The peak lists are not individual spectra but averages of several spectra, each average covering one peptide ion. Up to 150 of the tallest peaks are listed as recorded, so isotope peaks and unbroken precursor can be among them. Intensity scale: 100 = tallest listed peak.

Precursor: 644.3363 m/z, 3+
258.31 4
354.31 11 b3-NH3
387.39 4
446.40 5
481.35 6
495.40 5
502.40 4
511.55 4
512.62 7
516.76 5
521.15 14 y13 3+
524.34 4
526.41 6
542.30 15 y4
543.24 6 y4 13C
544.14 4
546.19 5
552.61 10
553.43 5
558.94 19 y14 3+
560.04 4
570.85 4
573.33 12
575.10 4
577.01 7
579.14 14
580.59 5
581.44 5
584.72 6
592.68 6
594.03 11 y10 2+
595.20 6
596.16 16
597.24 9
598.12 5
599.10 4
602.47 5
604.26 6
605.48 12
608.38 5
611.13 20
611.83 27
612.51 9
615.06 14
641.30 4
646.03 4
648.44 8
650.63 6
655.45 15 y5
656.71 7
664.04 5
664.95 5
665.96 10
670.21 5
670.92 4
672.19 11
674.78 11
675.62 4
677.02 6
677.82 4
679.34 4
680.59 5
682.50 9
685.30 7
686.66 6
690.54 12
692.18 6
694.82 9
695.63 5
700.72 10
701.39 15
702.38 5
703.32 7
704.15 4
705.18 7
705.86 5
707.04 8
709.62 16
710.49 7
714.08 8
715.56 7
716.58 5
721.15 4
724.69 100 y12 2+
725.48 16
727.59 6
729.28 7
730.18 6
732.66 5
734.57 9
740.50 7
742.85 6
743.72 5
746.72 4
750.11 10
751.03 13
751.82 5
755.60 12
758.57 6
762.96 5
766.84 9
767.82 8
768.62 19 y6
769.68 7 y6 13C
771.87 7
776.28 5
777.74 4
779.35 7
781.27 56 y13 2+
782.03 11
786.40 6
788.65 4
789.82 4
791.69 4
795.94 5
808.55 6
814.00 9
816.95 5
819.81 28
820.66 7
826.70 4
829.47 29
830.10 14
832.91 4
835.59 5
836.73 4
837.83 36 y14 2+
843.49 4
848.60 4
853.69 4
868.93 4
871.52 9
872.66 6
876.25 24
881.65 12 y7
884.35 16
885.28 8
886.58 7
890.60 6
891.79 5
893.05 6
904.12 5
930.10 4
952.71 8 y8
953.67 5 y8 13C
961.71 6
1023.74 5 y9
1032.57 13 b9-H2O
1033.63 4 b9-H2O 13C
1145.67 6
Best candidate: QELLC[Carbamidomethyl]TYAALILHEEK
Certainty: almost certain
Also possible: none in contention
Modifications: carbamidomethylation on C5 | Theoretical neutral mass: 1929.9870 Da | Explained intensity: 27% | Cleavages seen: 10 of 15

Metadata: The sample was obtained from Plasmodium falciparum. Fragmentation used: CID. Expect fragment mass errors of up to 0.5 m/z.